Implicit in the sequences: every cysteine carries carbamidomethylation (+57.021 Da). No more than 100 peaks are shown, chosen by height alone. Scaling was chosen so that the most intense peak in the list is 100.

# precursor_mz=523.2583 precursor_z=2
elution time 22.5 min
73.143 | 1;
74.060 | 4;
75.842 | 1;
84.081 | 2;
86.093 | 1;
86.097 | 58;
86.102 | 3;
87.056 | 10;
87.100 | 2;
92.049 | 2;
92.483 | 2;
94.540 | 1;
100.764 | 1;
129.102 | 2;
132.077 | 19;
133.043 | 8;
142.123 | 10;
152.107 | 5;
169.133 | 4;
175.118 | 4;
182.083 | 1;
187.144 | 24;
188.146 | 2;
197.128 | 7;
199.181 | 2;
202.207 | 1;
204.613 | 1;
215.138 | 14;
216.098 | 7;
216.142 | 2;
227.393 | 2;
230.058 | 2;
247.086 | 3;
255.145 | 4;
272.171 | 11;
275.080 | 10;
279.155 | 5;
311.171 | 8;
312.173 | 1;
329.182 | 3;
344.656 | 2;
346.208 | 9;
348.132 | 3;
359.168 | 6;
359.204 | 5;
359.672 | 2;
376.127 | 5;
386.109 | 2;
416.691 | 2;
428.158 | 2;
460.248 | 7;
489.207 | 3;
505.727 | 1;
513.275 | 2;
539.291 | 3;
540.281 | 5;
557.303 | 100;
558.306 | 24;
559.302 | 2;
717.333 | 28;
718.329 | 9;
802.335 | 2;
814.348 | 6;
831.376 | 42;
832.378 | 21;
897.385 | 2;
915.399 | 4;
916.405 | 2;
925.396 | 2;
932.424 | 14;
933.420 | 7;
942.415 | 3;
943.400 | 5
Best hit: LTNCPTSPR, almost certain
Formula: C42H72N14O15S; Monoisotopic mass: 1044.5022 Da; Precursor error: -0.2 ppm; Share of listed intensity explained: 81%
Matched peaks: 175.118: y1 +R, 272.171: y2 +P, 359.204: y3 +S, 460.248: y4 +T, 557.303: y5 +P, 279.155: y5 2+, 717.333: y6 +C, 359.168: y6 2+, 831.376: y7 +N, 932.424: y8 +T, 215.138: b2 +LT, 329.182: b3 +N, 489.207: b4 +C, 255.145: y2-NH3, 539.291: y5-H2O, 540.281: y5-NH3, 814.348: y7-NH3, 915.399: y8-NH3, 197.128: b2-H2O, 311.171: b3-H2O, 187.144: a2, 216.098: internal TN, 247.086: internal NC-CO, 275.080: internal NC, 376.127: internal TNC, 74.060: Imm-T, 86.097: Imm-L/I, 87.056: Imm-N, 133.043: Imm-C(cam), 87.100: Imm-L/I isotope, 188.146: a2 isotope, 216.142: b2 isotope, 312.173: b3-H2O isotope, 359.672: y6 2+ isotope, 558.306: y5 isotope, 832.378: y7 isotope, 916.405: y8-NH3 isotope, 933.420: y8 isotope

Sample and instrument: Metaproteomics of free-living bacterioplankton (0.2–3 µm) during a North Sea spring phytoplankton bloom, sampled at 7 am and 9 pm on three consecutive days to resolve semi-diurnal changes, plus single morning samples six days before and four days after to capture longer-term changes. Each filter was analysed in replicate by gel fractionation LC-MS/MS. Digest: trypsin. Which instrument and fragmentation? Q Exactive and HCD.